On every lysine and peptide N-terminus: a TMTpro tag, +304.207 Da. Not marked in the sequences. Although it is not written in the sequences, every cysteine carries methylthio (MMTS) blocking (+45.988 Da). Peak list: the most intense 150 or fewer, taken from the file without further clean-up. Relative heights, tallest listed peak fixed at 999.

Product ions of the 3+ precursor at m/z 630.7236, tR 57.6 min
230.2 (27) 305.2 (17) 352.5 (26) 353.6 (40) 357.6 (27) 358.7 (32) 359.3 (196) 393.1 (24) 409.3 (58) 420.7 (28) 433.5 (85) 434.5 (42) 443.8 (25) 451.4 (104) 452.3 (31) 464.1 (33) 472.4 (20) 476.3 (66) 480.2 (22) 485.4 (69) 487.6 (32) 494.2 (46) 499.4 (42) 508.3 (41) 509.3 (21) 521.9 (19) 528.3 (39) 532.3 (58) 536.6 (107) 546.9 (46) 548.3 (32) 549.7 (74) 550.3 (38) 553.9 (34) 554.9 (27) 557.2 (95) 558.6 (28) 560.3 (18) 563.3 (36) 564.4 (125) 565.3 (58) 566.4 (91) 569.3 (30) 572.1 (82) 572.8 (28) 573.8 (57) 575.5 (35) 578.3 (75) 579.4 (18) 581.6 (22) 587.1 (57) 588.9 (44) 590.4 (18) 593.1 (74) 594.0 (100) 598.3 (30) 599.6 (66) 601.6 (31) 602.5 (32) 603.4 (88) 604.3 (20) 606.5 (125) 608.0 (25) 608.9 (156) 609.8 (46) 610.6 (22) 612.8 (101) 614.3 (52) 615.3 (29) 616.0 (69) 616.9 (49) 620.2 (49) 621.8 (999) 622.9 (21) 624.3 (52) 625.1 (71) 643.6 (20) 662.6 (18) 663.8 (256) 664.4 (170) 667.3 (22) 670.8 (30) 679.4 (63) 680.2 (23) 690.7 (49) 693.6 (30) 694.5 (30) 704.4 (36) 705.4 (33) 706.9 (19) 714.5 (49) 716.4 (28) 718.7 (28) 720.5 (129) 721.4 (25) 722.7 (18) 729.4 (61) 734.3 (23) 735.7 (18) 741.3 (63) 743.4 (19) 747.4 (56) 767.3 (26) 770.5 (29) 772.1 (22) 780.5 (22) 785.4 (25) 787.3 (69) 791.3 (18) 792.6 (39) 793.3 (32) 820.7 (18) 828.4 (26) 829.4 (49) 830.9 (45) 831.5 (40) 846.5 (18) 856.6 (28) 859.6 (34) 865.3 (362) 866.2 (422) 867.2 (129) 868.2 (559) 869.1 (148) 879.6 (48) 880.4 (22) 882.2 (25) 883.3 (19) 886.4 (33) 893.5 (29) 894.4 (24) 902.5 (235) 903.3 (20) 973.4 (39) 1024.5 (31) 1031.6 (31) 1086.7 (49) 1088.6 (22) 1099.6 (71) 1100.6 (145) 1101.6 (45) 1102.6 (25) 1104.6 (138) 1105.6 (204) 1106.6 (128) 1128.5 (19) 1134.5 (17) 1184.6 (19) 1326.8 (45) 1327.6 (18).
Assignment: KEMTLDLK (highly likely)
Modified residues: only the fixed ones
Theoretical neutral mass: 1889.1478 Da
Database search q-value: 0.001
Species: Homo sapiens
Explained peaks: y1 at 451.4; y1 isotope at 452.3; y2 at 564.4; y2 isotope at 565.3; b5++ at 606.5; b6++ at 663.8; y3 at 679.4; b7++ at 720.5; y4 at 792.6; b2 at 866.2; b2 isotope at 867.2; y5 at 893.5; y6 at 1024.5; b6 at 1326.8

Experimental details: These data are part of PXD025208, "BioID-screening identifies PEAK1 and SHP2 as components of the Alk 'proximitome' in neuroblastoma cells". The sample was prepared from Homo sapiens. Recorded for this sample: strain: neuroblastoma cell line expressing inducible ALK-BirA*; material: cells; extract: streptavidin pull-down of biotinylated proteins. Proteolytic enzyme: trypsin. Recorded with CID fragmentation (instrument: Orbitrap Fusion Lumos). Fragment tolerance: 0.5 m/z.